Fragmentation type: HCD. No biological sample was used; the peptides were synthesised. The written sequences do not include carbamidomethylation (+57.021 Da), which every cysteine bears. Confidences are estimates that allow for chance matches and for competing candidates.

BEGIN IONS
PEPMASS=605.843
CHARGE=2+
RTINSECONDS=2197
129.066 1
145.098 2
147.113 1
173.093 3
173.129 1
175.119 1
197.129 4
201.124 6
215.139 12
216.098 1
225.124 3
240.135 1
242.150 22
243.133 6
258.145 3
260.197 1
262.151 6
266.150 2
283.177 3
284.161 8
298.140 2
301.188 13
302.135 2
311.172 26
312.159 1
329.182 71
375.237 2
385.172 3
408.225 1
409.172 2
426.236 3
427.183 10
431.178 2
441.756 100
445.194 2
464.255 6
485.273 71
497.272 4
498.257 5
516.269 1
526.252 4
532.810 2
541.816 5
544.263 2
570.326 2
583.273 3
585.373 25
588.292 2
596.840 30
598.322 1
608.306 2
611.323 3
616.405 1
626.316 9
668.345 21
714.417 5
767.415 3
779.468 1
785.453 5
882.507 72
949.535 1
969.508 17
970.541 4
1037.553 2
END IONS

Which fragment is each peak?
y1 175.119
y2 262.151
y3 375.237
y5 585.373
y6 714.417
y7 785.453
y8 882.507
y8^2+ 441.756
y9^2+ 485.273
y10^2+ 541.816
y11^2+ 570.326
b2 129.066
b3 242.150
b4 329.182
b5 426.236
b6 497.272
b7 626.316
b10 949.535
y10-H2O^2+ 532.810
b4-H2O 311.172
b5-H2O 408.225
b7-H2O 608.306
a4 301.188
a7 598.322
p-H2O^2+ 596.840
int(LS-CO) 173.129
int(LS) 201.124
int(GLS-H2O) 240.135
int(GLS) 258.145
int(PAE) 298.140
int(SPAE) 385.172

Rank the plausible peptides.
AGLSPAEPLLSR, 0.99

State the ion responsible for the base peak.
You are looking at y8^2+ at m/z 441.756, which corresponds to the last 8 residues (PAEPLLSR), charge 2+.